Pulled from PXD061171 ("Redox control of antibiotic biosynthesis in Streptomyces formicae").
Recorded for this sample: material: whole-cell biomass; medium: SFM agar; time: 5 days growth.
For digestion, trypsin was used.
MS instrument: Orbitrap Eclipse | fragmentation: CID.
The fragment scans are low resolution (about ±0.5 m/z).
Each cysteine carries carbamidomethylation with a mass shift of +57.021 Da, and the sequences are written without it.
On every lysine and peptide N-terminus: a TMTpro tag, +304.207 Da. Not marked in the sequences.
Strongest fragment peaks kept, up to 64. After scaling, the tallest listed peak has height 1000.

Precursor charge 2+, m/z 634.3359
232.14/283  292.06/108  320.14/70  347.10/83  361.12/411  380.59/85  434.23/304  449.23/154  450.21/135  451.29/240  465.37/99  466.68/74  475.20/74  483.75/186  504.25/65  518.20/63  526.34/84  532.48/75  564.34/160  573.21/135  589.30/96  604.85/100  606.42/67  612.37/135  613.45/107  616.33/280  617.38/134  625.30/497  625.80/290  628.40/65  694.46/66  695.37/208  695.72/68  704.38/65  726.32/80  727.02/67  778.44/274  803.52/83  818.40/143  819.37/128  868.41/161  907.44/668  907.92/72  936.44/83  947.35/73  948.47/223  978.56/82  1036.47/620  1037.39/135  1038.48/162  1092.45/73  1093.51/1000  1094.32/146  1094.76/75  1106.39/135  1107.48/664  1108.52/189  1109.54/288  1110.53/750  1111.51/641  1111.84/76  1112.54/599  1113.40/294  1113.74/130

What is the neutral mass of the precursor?
1266.657 Da, from (m/z − 1.00728) × 2.

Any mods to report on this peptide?
No, none to report.

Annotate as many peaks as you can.
- 361.12: y3
- 465.37: b1
- 589.30: y5
- 625.30: parent-H2O++
- 778.44: b4
- 803.52: y7
- 907.44: b5
- 978.56: b6
- 1093.51: b7
- 1094.32: b7 iso1

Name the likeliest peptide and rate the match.
CITVEADR
Confidence: fairly confident, 95%
Alternative assignments: -

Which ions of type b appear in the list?
b1, b4, b5, b6 and b7.

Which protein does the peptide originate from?
Sugar-binding domain-containing protein (J4032_23080, A0ABY3WT26), residues 280 to 287; number of other genes with the same peptide: 1.

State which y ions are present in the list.
y3, y5 and y7.